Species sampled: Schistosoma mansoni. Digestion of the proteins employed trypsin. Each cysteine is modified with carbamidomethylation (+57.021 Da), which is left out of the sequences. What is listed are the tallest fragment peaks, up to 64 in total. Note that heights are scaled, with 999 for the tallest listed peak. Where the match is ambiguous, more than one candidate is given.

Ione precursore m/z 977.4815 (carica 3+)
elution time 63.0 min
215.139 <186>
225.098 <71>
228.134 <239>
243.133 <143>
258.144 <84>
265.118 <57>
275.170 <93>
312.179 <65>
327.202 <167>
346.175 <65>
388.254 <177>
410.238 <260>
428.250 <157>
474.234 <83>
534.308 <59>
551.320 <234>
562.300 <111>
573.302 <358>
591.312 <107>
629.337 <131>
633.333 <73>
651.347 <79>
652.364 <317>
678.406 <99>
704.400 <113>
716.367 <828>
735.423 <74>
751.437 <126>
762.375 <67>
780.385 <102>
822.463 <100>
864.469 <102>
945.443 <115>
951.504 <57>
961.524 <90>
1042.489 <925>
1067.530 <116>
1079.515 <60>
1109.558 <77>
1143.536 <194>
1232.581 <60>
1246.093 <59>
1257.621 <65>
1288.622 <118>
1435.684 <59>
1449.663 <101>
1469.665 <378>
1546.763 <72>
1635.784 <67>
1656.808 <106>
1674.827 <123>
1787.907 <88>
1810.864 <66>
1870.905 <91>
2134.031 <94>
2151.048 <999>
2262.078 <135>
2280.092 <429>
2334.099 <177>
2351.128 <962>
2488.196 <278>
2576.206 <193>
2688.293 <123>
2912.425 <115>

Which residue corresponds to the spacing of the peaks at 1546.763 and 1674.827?
Peak-to-peak difference 128.064; matches glutamine (Q), residue mass 128.059.

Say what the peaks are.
{"a2": 215.139, "int. SH": 225.098, "b2": 243.133, "b5-H2O": 562.300, "y5": 629.337, "b6-H2O": 633.333, "b6": 651.347, "y6": 716.367, "b7-H2O": 762.375, "b7": 780.385, "y8": 945.443, "y9": 1042.489, "y20-NH3++": 1067.530, "y10": 1143.536, "b15": 1546.763, "b16-H2O": 1656.808, "b16": 1674.827, "b17": 1787.907, "y17": 1810.864, "y20-NH3": 2134.031, "y20": 2151.048, "y21-H2O": 2262.078, "y21": 2280.092, "y22-NH3": 2334.099, "y22": 2351.128, "y23": 2488.196, "y25": 2688.293}

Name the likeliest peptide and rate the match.
ELLSHAEPSRPSGGQQLTPNDSPTQQR
Assignment confidence: 99%

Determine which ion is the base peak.
The m/z 2151.048 peak is y20, meaning the last 20 residues (PSRPSGGQQLTPNDSPTQQR), charge 1+.

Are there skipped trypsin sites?
No.

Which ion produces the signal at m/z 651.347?
The identity of the m/z 651.347 peak is b6: the first 6 residues (ELLSHA), charge 1+.

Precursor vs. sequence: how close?
From the calculated m/z, 977.4832, an error of -1.8 ppm follows.